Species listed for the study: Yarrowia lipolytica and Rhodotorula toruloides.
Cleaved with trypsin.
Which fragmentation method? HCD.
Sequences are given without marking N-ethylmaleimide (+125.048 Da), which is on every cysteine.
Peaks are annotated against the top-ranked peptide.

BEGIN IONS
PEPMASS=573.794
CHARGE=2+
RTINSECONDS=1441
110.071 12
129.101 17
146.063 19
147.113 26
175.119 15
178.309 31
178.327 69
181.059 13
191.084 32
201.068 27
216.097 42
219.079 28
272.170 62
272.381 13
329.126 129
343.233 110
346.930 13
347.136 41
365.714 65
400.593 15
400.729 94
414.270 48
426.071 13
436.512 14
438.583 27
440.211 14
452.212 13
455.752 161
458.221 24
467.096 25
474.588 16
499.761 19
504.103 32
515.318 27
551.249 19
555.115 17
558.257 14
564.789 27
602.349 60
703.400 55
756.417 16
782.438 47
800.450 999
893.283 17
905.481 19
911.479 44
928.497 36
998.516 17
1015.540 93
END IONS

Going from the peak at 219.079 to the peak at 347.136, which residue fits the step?
Difference 128.057, in line with glutamine (Q) (residue mass 128.059).

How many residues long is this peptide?
The peptide is 11 residues long.

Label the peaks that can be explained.
y1-H2O at 129.101, y1 at 147.113, a2 at 191.084, b2-H2O at 201.068, internal-SQ at 216.097, b2 at 219.079, b3-H2O at 329.126, y3 at 343.233, b3 at 347.136, y8 2+ at 400.729, y4 at 414.270, y9-H2O 2+ at 455.752, internal-PTSTA at 458.221, y10-NH3 2+ at 499.761, y5 at 515.318, precursor-H2O 2+ at 564.789, y6 at 602.349, y7 at 703.400, y8-H2O at 782.438, y8 at 800.450, y9-NH3 at 911.479, y10-NH3 at 998.516, y10 at 1015.540

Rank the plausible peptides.
MSQPTSTAPVK (almost certain)

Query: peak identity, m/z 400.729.
That's y8 2+ at m/z 400.729, in other words the last 8 residues (PTSTAPVK), charge 2+.

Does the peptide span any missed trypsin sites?
It has none.